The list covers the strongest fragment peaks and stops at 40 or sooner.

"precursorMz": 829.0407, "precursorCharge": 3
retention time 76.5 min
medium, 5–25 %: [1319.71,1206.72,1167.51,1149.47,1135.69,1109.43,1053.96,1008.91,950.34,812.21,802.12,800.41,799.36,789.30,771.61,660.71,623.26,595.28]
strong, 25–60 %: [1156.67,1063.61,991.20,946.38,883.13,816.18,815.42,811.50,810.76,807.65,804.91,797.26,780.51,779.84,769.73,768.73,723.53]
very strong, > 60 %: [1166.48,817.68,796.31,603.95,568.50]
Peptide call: [+27.9949]-SHTVAAQGGINAALGNM[+15.9949]EEDNWR - 0.30
Measured neutral mass: 2484.100 Da
Annotated peaks: 568.50 [b12²⁺] | 603.95 [b13²⁺] | 660.71 [b14²⁺] | 723.53 [b7] | 768.73 [y13²⁺] | 780.51 [b8] | 810.76 [b17-H2O²⁺] | 946.38 [y17²⁺] | 1109.43 [y8] | 1135.69 [b12] | 1149.47 [y9-NH3] | 1166.48 [y9] | 1167.51 [y9 isotope] | 1206.72 [b13] | 1319.71 [b14]

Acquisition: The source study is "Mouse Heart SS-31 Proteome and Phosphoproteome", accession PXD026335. Taxon: Mus musculus. Digestion: trypsin. The method of fragmentation was CID. The fragment scans are low resolution (about ±0.5 m/z).